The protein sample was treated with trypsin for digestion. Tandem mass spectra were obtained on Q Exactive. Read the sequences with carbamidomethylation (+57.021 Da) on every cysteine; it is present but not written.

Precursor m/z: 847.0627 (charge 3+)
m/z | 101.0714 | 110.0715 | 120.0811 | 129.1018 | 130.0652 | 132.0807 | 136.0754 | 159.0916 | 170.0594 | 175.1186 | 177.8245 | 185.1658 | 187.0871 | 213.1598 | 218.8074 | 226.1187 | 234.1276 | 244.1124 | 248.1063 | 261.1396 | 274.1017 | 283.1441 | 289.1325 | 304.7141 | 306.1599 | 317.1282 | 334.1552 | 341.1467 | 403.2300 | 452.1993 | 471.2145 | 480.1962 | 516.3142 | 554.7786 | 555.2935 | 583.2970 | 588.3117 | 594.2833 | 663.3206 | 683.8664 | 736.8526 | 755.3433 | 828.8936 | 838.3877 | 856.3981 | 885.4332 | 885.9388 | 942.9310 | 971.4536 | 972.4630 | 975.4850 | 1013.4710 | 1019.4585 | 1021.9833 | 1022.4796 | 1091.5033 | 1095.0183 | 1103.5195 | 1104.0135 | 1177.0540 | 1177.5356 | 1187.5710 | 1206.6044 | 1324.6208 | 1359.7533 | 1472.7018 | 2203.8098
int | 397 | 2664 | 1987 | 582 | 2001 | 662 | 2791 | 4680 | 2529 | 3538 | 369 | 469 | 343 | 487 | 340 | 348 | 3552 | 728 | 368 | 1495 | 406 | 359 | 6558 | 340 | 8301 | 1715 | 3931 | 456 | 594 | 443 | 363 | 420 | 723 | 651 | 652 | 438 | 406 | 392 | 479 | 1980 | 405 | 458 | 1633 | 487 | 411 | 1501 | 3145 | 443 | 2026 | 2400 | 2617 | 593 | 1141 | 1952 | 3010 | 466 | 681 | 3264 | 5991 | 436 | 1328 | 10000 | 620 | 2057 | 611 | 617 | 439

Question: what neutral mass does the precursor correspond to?
Result 2538.166 Da; calc: (m/z − 1.00728) × 3.

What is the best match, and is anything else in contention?
WFYTGDIGQFHPDGCLEIIDR (prob. 0.99)

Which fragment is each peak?
y1 = 175.1186, y3 = 403.2300, y4 = 516.3142, y8 = 975.4850, y10 = 1187.5710, y10^2+ = 594.2833, y11 = 1324.6208, y14^2+ = 828.8936, y15^2+ = 885.4332, y17^2+ = 971.4536, y18^2+ = 1021.9833, y19^2+ = 1103.5195, y20^2+ = 1177.0540, b2 = 334.1552, y18-NH3^2+ = 1013.4710, a2 = 306.1599, int TGD = 274.1017, Imm-Q = 101.0714, Imm-H = 110.0715, Imm-F = 120.0811, Imm-Y = 136.0754, Imm-W = 159.0916, y15^2+ iso1 = 885.9388, y18^2+ iso1 = 1022.4796, y19^2+ iso1 = 1104.0135